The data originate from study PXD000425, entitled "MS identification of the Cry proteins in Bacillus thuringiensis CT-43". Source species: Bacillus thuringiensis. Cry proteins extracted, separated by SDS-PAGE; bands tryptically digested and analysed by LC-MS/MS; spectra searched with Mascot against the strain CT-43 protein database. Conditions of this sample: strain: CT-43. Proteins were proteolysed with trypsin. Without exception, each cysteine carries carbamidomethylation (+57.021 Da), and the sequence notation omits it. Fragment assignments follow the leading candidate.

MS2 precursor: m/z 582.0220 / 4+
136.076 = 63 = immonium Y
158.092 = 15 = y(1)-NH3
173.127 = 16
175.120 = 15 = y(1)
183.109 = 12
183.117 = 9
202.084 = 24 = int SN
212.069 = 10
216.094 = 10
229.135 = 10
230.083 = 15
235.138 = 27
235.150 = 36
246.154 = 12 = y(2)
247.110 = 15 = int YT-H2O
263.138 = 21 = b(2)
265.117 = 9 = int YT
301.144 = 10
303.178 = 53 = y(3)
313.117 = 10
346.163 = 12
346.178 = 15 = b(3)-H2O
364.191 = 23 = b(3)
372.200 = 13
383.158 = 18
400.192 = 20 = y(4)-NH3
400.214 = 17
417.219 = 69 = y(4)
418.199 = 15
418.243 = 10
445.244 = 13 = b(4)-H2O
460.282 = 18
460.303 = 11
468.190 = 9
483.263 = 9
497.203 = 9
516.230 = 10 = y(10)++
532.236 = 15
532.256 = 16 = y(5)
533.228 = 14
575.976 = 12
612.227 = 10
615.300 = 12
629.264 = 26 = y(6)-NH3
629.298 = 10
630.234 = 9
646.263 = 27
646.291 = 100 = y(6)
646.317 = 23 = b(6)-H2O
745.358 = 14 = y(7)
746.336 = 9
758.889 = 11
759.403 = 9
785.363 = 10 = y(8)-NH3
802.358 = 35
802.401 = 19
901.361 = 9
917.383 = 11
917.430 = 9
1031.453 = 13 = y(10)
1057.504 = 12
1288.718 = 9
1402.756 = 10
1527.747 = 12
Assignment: VYTVSNVNTTTNNDGVNDNGAR (90%)
Elemental formula: C93H149N31O39
Calculated mass: 2324.0629 Da
Precursor error: -1.7 ppm
Bonds covered: 10 of 21
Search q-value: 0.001
Order not shown by the fragments: V1-Y2, V4-N12, N13-G15